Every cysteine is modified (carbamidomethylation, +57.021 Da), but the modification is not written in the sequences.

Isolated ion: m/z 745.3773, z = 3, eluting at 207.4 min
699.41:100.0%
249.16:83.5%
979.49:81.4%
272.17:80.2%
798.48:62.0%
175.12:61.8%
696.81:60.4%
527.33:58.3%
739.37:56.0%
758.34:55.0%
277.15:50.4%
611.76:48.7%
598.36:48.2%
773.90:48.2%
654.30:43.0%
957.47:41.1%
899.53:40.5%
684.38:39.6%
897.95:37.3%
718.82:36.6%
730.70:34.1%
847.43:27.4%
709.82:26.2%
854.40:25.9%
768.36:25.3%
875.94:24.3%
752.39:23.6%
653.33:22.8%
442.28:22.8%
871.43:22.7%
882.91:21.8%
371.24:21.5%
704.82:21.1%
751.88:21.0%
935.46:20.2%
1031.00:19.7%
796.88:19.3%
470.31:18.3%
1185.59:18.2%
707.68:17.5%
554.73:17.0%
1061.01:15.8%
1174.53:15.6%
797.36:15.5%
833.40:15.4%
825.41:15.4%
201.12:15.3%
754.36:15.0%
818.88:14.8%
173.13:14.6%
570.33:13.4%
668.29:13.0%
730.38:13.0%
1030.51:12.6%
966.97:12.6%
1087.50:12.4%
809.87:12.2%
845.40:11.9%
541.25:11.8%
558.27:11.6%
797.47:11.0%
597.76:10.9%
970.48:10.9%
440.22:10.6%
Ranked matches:
1) LYYTFPVGENLTVTAGPVVR plus a potassium ion in place of a proton (+37.956 Da), site not determined: fairly confident
Matched peaks:
- 173.13: internal TV-CO
- 175.12: y1
- 201.12: internal TV
- 249.16: a2
- 277.15: b2
- 440.22: b3
- 470.31: y4
- 527.33: y5
- 598.36: y6
- 653.33: y18^3
- 699.41: y7
- 739.37: precursor-H2O^3
- 773.90: y15^2
- 798.48: y8
- 847.43: y16^2
- 897.95: y17^2
- 899.53: y9
- 970.48: y18-H2O^2
- 979.49: y18^2
- 1061.01: y19^2

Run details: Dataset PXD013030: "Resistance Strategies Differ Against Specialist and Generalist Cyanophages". Recorded for this sample: organism: Synechococcus; treatment: cyanophage infection. Proteins were cut into peptides with trypsin. Acquisition: HCD on Q Exactive.